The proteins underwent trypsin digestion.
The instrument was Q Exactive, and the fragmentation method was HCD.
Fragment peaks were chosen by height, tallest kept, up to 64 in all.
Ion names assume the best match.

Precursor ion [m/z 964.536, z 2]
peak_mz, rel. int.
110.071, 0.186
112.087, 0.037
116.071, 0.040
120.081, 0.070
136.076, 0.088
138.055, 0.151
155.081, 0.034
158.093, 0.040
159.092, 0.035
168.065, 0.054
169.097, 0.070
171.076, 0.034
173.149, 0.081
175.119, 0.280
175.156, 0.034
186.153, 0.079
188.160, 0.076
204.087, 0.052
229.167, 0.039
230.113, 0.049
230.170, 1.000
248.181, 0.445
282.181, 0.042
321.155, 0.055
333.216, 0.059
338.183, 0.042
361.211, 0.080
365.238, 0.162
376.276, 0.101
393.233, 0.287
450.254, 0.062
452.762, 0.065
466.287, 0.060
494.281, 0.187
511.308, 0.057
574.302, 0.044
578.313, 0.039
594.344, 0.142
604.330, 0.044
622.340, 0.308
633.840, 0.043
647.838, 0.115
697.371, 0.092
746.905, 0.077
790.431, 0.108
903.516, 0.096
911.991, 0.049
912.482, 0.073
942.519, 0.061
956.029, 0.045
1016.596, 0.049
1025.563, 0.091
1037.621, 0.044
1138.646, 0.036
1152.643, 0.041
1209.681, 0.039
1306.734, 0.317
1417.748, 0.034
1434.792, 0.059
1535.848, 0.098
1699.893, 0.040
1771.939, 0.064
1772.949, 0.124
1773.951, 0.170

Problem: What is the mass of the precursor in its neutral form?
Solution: The expression (m/z − 1.00728) × 2 evaluates to 1927.057 Da.

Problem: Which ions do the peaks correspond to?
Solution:
- y1, 175.119
- y2, 338.183
- y8, 912.482
- y9, 1025.563
- y10, 1138.646
- y11, 1209.681
- y12, 1306.734
- y13, 1434.792
- y14, 1535.848
- b1, 393.233
- b2, 494.281
- b3, 622.340
- b5, 790.431
- b6, 903.516
- b7, 1016.596
- y1-NH3, 158.093
- y2-NH3, 321.155
- b3-H2O, 604.330
- a1, 365.238
- a2, 466.287
- a3, 594.344
- precursor-NH3^2, 956.029
- internal PA, 169.097
- internal TQ, 230.113
- internal PAI, 282.181
- immonium R-NH3, 112.087
- immonium Y, 136.076
- cleaved tag, 230.170

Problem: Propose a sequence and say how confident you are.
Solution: (tmt)-YTQPAILTTSTAIYR
ID confidence: very high, 99%

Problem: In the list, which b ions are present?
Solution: b1, b2, b3, b5, b6 and b7.

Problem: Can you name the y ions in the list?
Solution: y1, y2, y8, y9, y10, y11, y12, y13 and y14.

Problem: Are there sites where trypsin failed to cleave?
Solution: The peptide contains none.

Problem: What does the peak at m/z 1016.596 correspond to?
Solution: The ion observed at m/z 1016.596 is b7. It represents the first 7 residues (YTQPAIL), charge 1+.